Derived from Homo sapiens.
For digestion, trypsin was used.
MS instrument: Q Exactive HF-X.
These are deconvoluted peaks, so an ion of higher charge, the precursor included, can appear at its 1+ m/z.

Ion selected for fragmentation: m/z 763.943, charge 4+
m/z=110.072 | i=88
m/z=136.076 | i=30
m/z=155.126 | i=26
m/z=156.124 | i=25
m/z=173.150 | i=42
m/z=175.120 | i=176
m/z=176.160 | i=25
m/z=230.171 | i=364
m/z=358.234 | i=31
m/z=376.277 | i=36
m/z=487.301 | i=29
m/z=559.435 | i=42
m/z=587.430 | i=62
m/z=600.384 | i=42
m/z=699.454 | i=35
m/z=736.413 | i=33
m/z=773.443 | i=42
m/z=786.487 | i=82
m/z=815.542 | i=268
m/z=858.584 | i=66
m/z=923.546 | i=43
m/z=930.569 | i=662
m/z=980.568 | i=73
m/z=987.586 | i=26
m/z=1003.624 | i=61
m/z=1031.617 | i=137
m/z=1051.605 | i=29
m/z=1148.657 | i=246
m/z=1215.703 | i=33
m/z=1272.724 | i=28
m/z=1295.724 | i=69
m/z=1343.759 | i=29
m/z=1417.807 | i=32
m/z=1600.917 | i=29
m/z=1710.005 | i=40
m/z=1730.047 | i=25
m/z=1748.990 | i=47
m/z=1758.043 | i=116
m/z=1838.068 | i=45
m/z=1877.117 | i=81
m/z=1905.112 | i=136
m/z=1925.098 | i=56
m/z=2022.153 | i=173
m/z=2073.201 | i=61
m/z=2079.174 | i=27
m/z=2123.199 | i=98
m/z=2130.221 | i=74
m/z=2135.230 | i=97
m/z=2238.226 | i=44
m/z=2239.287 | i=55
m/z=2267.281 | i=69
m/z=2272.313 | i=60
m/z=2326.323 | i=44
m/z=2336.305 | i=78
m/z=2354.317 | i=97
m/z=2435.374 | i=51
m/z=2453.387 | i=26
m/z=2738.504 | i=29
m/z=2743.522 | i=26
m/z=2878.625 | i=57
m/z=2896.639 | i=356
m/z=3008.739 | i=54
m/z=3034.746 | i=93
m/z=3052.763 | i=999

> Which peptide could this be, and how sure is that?
[+229.1629]-K[+229.1629]LDDTPSGAGK[+229.1629]FPAGHSVIQLAR
Confidence in the match: high

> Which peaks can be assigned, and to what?
mz,ion
110.072,imm. H
175.120,y1
230.171,whole tag
487.301,y4
559.435,a1
587.430,b1
600.384,y5
699.454,y6
786.487,y7
815.542,b3
923.546,y8
930.569,b4
980.568,y9
1003.624,a5
1031.617,b5
1051.605,y10
1148.657,y11
1215.703,b7
1272.724,b8
1295.724,y12
1343.759,b9
1710.005,y14
1730.047,a11
1758.043,b11
1838.068,y16
1877.117,a12
1905.112,b12
1925.098,y17
2022.153,y18
2073.201,b14
2123.199,y19
2130.221,b15
2238.226,y20
2239.287,a16
2267.281,b16
2326.323,a17
2336.305,b17-H2O
2354.317,b17
2435.374,b18-H2O
2453.387,b18
2878.625,b22
3052.763,p

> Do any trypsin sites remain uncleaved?
The number of missed sites is 2: after K1 and K11.

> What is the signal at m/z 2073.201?
At m/z 2073.201 the ion is b14, which denotes the first 14 residues (KLDDTPSGAGKFPA), charge 1+.